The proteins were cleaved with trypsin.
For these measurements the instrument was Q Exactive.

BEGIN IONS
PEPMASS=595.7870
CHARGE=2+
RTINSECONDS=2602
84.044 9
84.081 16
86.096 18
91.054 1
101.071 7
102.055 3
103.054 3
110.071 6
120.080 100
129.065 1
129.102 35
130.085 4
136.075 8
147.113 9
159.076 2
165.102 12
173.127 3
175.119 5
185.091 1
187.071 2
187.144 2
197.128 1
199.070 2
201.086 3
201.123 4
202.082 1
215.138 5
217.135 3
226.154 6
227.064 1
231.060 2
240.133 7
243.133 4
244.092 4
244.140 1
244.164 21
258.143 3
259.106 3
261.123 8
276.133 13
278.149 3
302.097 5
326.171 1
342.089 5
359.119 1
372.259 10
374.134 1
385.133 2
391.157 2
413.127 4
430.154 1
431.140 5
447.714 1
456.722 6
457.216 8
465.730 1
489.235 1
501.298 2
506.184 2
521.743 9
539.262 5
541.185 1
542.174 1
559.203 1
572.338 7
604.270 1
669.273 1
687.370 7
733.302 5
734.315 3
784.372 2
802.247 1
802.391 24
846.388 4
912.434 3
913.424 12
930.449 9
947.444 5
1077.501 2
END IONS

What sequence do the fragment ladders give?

Precursor neutral mass is 1189.559 Da (m/z 595.7870, charge state 2+).

The y-ion series, read from the C-terminus, with a start of 19.018 (water plus a proton):
y1 147.113: +128.095 = K
y2 244.164: +97.051 = P
y3 372.259: +128.095 = K
y4 501.298: +129.039 = E
y5 572.338: +71.040 = A
y6 687.370: +115.032 = D
y7 802.391: +115.021 = D
y8 930.449: +128.058 = Q
From the last y ion up to MH+: 260.12 = a gap that may be L/I + M(+15.99), or P + Y (this step gives no order)

What the steps support is (260.12 Da)QDDAEKPK; they leave the rest open.

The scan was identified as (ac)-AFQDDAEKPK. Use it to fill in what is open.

(ac)-AF accounts for the 260.12 gap (calc. 260.116).
Whole peptide: calculated 1189.562 Da, measured 1189.559.

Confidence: almost certain, 99%
Fragment annotation: 147.113 is y1 +K | 244.164 is y2 +P | 372.259 is y3 +K | 501.298 is y4 +E | 572.338 is y5 +A | 687.370 is y6 +D | 802.391 is y7 +D | 930.449 is y8 +Q | 465.730 is y8^2 | 539.262 is y9^2 +F | 261.123 is b2 +(ac)-AF | 129.102 is y1-H2O | 130.085 is y1-NH3 | 226.154 is y2-H2O | 912.434 is y8-H2O | 913.424 is y8-NH3 | 456.722 is y8-H2O^2 | 457.216 is y8-NH3^2 | 159.076 is internal DA-CO | 187.071 is internal DA | 201.086 is internal AE | 231.060 is internal DD | 240.133 is internal EK-H2O | 244.092 is internal QD | 258.143 is internal EK | 276.133 is internal FQ | 302.097 is internal DDA | 359.119 is internal QDD | 391.157 is internal FQD | 430.154 is internal QDDA | 431.140 is internal DDAE | 506.184 is internal FQDD | 84.044 is imm E-H2O | 84.081 is imm K-NH3 | 101.071 is imm Q | 102.055 is imm E | 120.080 is imm F